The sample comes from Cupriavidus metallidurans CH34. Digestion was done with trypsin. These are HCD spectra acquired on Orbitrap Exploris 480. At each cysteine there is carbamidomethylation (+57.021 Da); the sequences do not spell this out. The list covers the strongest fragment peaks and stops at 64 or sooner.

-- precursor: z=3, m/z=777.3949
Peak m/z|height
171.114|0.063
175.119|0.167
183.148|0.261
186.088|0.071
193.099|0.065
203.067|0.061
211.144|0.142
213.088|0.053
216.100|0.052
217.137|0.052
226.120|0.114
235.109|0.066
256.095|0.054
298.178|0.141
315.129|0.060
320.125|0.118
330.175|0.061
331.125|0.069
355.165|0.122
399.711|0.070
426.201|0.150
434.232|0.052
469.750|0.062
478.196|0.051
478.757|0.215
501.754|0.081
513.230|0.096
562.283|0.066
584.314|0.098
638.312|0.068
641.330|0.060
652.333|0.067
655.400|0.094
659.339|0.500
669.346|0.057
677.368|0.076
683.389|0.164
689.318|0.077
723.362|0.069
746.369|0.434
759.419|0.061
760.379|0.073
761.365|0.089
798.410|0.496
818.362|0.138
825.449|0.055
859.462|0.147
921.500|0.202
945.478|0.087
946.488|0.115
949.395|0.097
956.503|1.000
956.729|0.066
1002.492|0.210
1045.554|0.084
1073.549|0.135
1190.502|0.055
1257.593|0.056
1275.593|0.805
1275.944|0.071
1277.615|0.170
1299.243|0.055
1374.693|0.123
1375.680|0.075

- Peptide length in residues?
  Peptide length = 22 residues.

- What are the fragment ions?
  183.148 = int. PL-CO, 186.088 = int. GQ, 203.067 = int. SD, 211.144 = int. PL, 226.120 = int. PQ, 298.178 = int. PLS, 315.129 = int. EGQ, 320.125 = int. DFG, 330.175 = y6^2+, 331.125 = int. GASD, 399.711 = b7^2+, 426.201 = int. PQEA, 434.232 = y4, 469.750 = y9-H2O^2+, 478.757 = y9^2+, 501.754 = b9^2+, 513.230 = int. PQEAS, 562.283 = y5, 584.314 = b5, 638.312 = b12^2+, 641.330 = y6-H2O, 652.333 = int. PLSPQE, 659.339 = y6, 683.389 = b6, 746.369 = y7, 798.410 = b7, 859.462 = y8, 945.478 = b8, 956.503 = y9, 1002.492 = b9, 1073.549 = b10, 1257.593 = b12-H2O, 1275.593 = b12

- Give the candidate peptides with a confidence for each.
  1. IREGQVDFGASDVPLSPQEASK, probability 99%

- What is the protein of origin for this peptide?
  Phosphate-binding protein PstS (pstS, Q1LBF4), residues 65 to 86.

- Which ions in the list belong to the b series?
  b5, b6, b7, b8, b9, b10 and b12.

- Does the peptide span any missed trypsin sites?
  Yes: after R2 (1 in all).

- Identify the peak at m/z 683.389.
  The ion b6 accounts for m/z 683.389: the first 6 residues (IREGQV), charge 1+.